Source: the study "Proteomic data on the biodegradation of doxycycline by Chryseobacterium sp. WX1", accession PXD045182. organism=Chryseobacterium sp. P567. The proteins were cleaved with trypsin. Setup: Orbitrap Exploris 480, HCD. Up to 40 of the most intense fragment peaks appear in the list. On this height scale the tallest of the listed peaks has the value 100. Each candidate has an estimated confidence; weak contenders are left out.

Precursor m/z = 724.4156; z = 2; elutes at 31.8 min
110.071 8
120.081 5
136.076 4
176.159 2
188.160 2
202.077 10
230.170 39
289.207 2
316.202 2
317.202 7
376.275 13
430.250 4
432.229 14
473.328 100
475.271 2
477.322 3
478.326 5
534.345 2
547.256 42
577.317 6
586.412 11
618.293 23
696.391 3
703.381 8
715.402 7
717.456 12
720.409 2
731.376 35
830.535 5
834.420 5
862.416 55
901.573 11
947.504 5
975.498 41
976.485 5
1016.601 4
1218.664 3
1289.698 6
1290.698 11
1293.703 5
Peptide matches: {"[TMT6plex]-SDDAIMIPK[TMT6plex]": 0.99}
Elemental formula: C58[13C]8H112N12[15N]2O19S
Precursor error: +0.6 ppm
Neutral mass: 1446.817 Da
Fragment ions:
230.17,tag ion
289.21,a(1)
317.20,b(1)
376.28,y(1)
432.23,b(2)
473.33,y(2)
547.26,b(3)
586.41,y(3)
618.29,b(4)
703.38,a(5)
715.40,p-H2O 2+
717.46,y(4)
731.38,b(5)
830.54,y(5)
834.42,a(6)
862.42,b(6)
901.57,y(6)
947.50,a(7)
975.50,b(7)
1016.60,y(7)